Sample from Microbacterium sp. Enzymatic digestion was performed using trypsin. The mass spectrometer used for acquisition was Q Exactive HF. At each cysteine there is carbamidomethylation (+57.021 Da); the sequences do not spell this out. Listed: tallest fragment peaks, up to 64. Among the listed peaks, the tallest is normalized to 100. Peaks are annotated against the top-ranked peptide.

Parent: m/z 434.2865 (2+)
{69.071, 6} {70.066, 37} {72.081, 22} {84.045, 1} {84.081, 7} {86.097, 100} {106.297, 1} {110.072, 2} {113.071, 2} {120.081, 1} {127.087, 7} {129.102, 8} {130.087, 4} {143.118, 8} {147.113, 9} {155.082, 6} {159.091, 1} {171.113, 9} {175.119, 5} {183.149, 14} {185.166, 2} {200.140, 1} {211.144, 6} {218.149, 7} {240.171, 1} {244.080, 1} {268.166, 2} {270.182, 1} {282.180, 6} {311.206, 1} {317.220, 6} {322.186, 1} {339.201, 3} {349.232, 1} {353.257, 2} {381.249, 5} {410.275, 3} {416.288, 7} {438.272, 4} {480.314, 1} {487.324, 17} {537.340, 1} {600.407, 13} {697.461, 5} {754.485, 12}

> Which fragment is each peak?
y1 +K 147.113; y2 +A 218.149; y3 +V 317.220; y4 +V 416.288; y5 +A 487.324; y6 +L 600.407; y7 +P 697.461; y7²⁺ 349.232; y8 +G 754.485; b2 +IG 171.113; b3 +P 268.166; b4 +L 381.249; y1-H2O 129.102; y1-NH3 130.087; y2-H2O 200.140; a2 143.118; a3 240.171; a4 353.257; GP-CO internal 127.087; GP internal 155.082; PL-CO internal 183.149; PL internal 211.144; AVV internal 270.182; PLA internal 282.180; GPLA internal 339.201; Imm-P 70.066; Imm-V 72.081; Imm-K-NH3 84.081; Imm-L/I 86.097

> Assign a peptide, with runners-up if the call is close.
IGPLAVVAK (confidence 99%)

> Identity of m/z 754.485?
At m/z 754.485 the ion is y8, which denotes the last 8 residues (GPLAVVAK), charge 1+.

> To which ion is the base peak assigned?
Assignment for m/z 86.097: Imm-L/I, i.e. the immonium ion of leucine or isoleucine.

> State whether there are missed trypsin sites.
Missed cleavages: none.